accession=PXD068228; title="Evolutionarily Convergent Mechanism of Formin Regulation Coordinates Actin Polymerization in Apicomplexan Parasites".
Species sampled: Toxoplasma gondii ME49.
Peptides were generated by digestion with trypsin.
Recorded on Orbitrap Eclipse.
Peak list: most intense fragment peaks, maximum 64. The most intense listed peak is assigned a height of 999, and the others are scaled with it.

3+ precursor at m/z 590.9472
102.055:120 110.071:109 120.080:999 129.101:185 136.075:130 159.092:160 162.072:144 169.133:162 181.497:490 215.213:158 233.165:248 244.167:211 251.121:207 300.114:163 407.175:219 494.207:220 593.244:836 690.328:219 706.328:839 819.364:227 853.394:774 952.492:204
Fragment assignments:
m/z 593.244: y5
m/z 706.328: y6
m/z 853.394: y7
m/z 407.175: b3
m/z 494.207: b4
m/z 690.328: b6
m/z 819.364: b7
m/z 129.101: y1-18
m/z 251.121: a2
m/z 102.055: imm E
m/z 120.080: imm F
Proposed peptide: FMQSPVEVFIDDESK 0.99
Modified residues: none
Precursor mass error: +0.9 ppm
Matched intensity: 69%
Bonds covered: 7 of 14
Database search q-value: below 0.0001
From protein: RNA helicase (DDX39, A0A125YNR2)
Residues: 250-264
Taxon: Toxoplasma gondii